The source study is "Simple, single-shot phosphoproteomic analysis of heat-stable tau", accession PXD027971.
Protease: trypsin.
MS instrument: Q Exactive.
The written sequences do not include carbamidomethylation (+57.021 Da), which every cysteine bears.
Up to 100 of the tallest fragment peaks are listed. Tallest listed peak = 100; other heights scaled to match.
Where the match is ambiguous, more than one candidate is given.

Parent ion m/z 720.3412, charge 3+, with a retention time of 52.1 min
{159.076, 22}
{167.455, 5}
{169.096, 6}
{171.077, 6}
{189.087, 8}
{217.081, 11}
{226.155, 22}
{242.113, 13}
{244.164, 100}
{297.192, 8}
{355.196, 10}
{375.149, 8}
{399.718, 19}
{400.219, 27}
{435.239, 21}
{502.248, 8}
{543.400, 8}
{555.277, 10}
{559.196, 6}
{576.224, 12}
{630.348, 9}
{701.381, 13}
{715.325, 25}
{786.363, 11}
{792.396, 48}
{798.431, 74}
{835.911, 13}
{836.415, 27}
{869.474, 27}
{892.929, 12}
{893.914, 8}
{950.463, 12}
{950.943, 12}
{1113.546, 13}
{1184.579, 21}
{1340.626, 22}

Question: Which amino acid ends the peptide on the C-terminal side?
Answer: Residue: lysine (K).

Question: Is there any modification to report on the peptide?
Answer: The answer is no.

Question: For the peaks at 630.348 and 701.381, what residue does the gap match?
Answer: The gap comes to 71.033. The residue that fits is alanine (A), residue mass 71.037.

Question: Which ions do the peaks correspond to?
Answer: 244.164 [y2 +PK]; 502.248 [y4 +EE]; 630.348 [y5 +K]; 701.381 [y6 +A]; 798.431 [y7 +P]; 399.718 [y7^2+]; 869.474 [y8 +A]; 435.239 [y8^2+]; 1113.546 [y10 +ED]; 1184.579 [y11 +A]; 792.396 [y15^2+]; 835.911 [y16^2+ +S]; 892.929 [y17^2+ +N]; 950.463 [y18^2+ +D]; 159.076 [b2 +AS]; 375.149 [b4 +TD]; 576.224 [b6 +NS]; 893.914 [b18^2+]; 226.155 [y2-H2O]; 355.196 [y3-H2O]; 242.113 [b3-H2O]; 559.196 [b6-NH3]; 169.096 [int. AP]; 171.077 [int. ST-H2O]; 189.087 [int. ST]; 217.081 [int. TD]; 297.192 [int. PAK]; 400.219 [int. PSSK]; 555.277 [int. PAKEE]

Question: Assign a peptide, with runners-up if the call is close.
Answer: ASTDNSPSSKAEDAPAKEEPK (99%)

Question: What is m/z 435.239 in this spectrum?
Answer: That peak, m/z 435.239, is y8^2+: the last 8 residues (APAKEEPK), charge 2+.

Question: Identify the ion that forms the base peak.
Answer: The peak at m/z 244.164 comes from y2, that is, the last 2 residues (PK), charge 1+.